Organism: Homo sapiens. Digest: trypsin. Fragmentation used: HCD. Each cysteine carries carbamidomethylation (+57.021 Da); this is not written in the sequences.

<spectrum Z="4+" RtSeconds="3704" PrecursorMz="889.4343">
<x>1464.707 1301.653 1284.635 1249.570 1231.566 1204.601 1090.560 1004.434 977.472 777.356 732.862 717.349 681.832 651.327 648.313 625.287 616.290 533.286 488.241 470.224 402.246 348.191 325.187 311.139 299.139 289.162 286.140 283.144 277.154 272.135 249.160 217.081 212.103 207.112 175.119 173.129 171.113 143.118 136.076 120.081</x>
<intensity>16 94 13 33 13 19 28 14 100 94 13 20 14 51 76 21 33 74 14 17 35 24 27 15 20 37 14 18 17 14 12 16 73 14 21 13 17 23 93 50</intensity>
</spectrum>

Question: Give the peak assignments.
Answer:
ion	m/z
y1+ +R	175.119
y2+ +N	289.162
y3+ +L	402.246
y4+ +M	533.286
y5+ +D	648.313
y6+ +E	777.356
y8+ +SL	977.472
y9+ +L	1090.560
y10+ +N	1204.601
y11+ +P	1301.653
y11++	651.327
y12+ +Y	1464.707
y12++	732.862
b2+ +AV	171.113
b3+ +D	286.140
b7+	616.290
b14+	1249.570
y2-NH3+	272.135
y11-NH3+	1284.635
b5-H2O+	470.224
b11-H2O+	1004.434
b14-H2O+	1231.566
a2+	143.118
internal PN	212.103
internal DT	217.081
internal YL-CO	249.160
internal YL	277.154
internal FY-CO	283.144
internal FY	311.139
internal PNL	325.187
internal YLA	348.191
imm. F	120.081
imm. Y	136.076

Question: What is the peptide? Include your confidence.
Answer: AVDTTGAGDSFVGALAFYLAYYPNLSLEDMLNR (very high, 99%)

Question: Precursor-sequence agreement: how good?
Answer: m/z (calc) = 889.4342; error = +0.2 ppm.

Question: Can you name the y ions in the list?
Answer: y1, y2, y3, y4, y5, y6, y8, y9, y10, y11 and y12.

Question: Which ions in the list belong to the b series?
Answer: b2, b3, b7 and b14.

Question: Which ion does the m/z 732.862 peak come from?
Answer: Ion: y12++. m/z: 732.862. Corresponds to the last 12 residues (YPNLSLEDMLNR), charge 2+.